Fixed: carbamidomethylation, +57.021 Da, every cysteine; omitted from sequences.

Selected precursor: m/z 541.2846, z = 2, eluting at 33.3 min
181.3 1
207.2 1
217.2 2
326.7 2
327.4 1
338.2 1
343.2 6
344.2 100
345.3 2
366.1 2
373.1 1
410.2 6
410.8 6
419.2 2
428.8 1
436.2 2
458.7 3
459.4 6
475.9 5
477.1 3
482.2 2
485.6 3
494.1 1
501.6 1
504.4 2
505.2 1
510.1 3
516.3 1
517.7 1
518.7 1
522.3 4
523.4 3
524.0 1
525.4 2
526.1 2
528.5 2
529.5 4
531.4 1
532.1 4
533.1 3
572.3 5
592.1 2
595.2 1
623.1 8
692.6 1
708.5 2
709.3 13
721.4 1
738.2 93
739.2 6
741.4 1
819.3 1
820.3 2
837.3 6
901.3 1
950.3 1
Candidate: MLQHIDYR(+6.02)
Estimated confidence: 0.99
Formula: C41[13C]6H74N14O13S | Mass error: +6.0 ppm
Identified fragments: 344.2 y2, 419.2 y6^2, 459.4 y3, 475.9 y7^2, 482.2 a4, 510.1 b4, 572.3 y4, 623.1 b5, 709.3 y5, 738.2 b6, 739.2 b6+i, 820.3 y6-NH3, 837.3 y6

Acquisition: The biological source of the sample is Mus musculus. Recorded for this sample: strain: TtT/GF; material: cultured cells; silac mix: vehicle (light) and SB431542 TGFβ receptor I inhibitor (heavy); fraction: fraction 14. Protein digestion was performed with trypsin. Acquisition instrument: LTQ Orbitrap. Expect fragment mass errors of up to 0.5 m/z.